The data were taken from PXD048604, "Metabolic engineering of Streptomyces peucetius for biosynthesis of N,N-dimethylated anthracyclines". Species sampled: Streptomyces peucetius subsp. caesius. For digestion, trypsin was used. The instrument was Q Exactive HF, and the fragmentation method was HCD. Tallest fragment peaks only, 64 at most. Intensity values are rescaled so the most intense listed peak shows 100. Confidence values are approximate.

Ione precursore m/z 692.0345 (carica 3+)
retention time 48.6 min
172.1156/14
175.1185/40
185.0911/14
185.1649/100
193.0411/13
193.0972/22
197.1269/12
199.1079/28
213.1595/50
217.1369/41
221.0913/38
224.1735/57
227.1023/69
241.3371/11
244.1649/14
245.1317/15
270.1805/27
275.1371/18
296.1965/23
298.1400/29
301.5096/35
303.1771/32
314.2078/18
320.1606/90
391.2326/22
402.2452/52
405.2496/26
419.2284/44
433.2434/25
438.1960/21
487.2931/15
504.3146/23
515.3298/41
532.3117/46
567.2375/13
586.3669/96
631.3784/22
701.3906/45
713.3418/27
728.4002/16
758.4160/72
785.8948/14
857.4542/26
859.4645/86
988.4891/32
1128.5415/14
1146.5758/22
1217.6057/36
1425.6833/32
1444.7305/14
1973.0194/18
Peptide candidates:
1) LVGYVVPEAGTETGDALVQR	99%
Mods: none; Bond coverage: 15 of 19; Measured neutral mass: 2073.082 Da; Order not fixed by the main ion series: L1-V2, P7-E8, G10-E12
What each peak is: y1+ +R = 175.1185; y2+ +Q = 303.1771; y3+ +V = 402.2452; y4+ +L = 515.3298; y5+ +A = 586.3669; y6+ +D = 701.3906; y7+ +G = 758.4160; y8+ +T = 859.4645; y11+ +GTE = 1146.5758; y12+ +A = 1217.6057; b2+ +LV = 213.1595; b3+ +G = 270.1805; b4+ +Y = 433.2434; b5+ +V = 532.3117; b6+ +V = 631.3784; y14-H2O+ = 1425.6833; a2+ = 185.1649; a4+ = 405.2496; a5+ = 504.3146; internal GY-CO = 193.0972; internal VP = 197.1269; internal PE-CO = 199.1079; internal GY = 221.0913; internal PE = 227.1023; internal VVP = 296.1965; internal PEA = 298.1400; internal VGY = 320.1606; internal VGYV = 419.2284